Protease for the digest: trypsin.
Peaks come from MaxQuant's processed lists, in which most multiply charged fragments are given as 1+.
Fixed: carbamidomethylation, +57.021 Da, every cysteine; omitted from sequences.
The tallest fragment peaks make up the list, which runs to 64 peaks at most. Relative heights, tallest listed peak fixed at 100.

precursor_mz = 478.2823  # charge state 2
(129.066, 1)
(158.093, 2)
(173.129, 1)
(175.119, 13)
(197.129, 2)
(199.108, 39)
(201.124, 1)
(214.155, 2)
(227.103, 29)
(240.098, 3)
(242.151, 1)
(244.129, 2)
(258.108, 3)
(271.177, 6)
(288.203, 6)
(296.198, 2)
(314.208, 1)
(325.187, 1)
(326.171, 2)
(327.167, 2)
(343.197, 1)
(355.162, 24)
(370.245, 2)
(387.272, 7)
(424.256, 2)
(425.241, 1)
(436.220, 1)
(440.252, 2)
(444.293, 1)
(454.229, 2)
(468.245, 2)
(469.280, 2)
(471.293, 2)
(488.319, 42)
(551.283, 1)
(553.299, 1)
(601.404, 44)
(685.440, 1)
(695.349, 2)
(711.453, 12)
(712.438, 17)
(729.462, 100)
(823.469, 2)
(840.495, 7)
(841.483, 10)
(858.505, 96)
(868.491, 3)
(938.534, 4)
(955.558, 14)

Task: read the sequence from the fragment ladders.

From precursor m/z 478.2823 and charge 2+, the neutral mass comes to 954.550 Da.

y fragments, read from the C-terminus, starting with one water and one proton (19.018):
y1 175.119: +156.101 = R
y2 288.203: +113.084 = L/I
y3 387.272: +99.069 = V
y4 488.319: +101.047 = T
y5 601.404: +113.085 = L/I
y6 729.462: +128.058 = Q
y7 858.505: +129.043 = E
From the final y ion to the full peptide (MH+): 97.05 = P

b ions read from the N-terminal end; the starting point is a proton (1.007):
b2 227.103: +226.096 = a gap that fits E + P (order open)
b3 355.162: +128.059 = Q
b4 468.245: +113.083 = L/I

Match = PEQITVLR, mass (calc.) = 954.550 Da. These steps cannot tell L from I.

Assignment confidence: almost certain
Explained peaks: {"729.46": "y6", "858.51": "y7", "601.40": "y5", "488.32": "y4", "199.11": "a2", "227.10": "b2", "355.16": "b3", "712.44": "y6-NH3", "955.56": "prec", "175.12": "y1", "711.45": "y6-H2O", "841.48": "y7-NH3", "387.27": "y3", "840.50": "y7-H2O", "288.20": "y2", "271.18": "y2-NH3", "258.11": "int EQ", "240.10": "int EQ-H2O", "214.16": "int QI-CO", "327.17": "a3", "469.28": "prec-H2O++", "440.25": "a4", "468.25": "b4", "296.20": "int ITV-H2O", "471.29": "y4-NH3", "158.09": "y1-NH3", "370.25": "y3-NH3", "325.19": "int QIT-H2O", "551.28": "b5-H2O", "343.20": "int QIT", "242.15": "int QI", "201.12": "int TV", "173.13": "int TV-CO", "314.21": "int ITV"}